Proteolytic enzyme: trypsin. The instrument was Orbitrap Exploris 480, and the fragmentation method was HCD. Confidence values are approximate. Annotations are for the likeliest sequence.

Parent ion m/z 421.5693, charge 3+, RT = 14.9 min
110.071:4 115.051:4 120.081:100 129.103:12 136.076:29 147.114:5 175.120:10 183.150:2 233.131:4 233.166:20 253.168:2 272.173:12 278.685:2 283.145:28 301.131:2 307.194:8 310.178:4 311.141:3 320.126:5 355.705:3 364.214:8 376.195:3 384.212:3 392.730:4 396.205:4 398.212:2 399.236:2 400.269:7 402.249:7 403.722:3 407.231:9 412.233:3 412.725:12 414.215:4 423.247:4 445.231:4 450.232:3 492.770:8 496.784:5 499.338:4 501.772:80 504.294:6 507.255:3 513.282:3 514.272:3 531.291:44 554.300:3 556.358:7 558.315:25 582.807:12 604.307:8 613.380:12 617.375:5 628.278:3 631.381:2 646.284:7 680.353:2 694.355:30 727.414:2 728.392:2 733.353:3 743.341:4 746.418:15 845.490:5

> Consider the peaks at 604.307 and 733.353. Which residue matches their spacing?
The observed gap, 129.046, agrees with the residue mass of glutamate (E), 129.043.

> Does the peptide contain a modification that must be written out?
No, none to report.

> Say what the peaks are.
y1 +R at 175.120, y4 +SST at 450.232, y5 +G at 507.255, y6 +P at 604.307, y7 +E at 733.353, y8²⁺ +R at 445.231, y9²⁺ +L at 501.772, y10²⁺ +I at 558.315, y9-H2O²⁺ at 492.770, a2 at 233.166, internal LRE at 399.236, imm. F at 120.081

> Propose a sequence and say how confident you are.
FILREPGSSTR, probability 0.99
Probable second peptide in the scan: VGDFVEIKNSR (3+, m/z 421.90): y3 at 376.195, y4 at 504.294, y5 at 617.375, y6 at 746.418, y7 at 845.490